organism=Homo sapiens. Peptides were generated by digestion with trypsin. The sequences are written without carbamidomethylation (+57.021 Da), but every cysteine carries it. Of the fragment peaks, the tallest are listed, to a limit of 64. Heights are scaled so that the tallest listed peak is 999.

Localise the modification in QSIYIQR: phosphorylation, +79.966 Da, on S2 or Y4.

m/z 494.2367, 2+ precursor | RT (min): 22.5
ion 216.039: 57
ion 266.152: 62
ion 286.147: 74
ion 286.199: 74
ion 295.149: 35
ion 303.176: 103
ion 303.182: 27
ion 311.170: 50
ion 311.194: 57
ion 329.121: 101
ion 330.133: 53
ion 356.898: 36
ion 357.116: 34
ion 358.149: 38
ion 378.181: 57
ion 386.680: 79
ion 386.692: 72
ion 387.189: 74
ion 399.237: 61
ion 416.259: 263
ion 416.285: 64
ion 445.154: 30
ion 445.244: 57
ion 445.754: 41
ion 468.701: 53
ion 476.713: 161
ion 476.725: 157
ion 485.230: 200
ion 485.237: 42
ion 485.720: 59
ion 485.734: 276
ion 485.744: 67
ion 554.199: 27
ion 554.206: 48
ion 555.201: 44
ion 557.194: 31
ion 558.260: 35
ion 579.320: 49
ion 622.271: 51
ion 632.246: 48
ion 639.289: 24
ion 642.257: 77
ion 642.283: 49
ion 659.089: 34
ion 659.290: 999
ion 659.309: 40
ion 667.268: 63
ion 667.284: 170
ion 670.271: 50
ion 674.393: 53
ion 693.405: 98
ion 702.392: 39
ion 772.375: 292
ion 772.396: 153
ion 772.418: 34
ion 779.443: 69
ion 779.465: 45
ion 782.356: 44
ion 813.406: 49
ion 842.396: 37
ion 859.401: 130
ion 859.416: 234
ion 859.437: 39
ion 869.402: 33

The ion evidence from y5++ at 386.692, y4 at 659.290 and y5 at 772.375 matches a modified Y4 and not a modification on S2. Site: Y4. Peptide: QSIY[Phospho]IQR.

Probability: 99%
Fragment matches:
immonium Y(ph) 216.039
y2-NH3 286.147
y2 303.176
b3-H2O 311.170
y5-NH3++ 378.181
y5++ 386.692
y3-NH3 399.237
y3 416.259
prec-H3PO4++ 445.244
prec-H2O++ 485.230
prec-NH3++ 485.720
b4-H2O 554.199
y4-NH3 642.257
y4 659.290
b5-H2O 667.284
y5 772.375
y6 859.401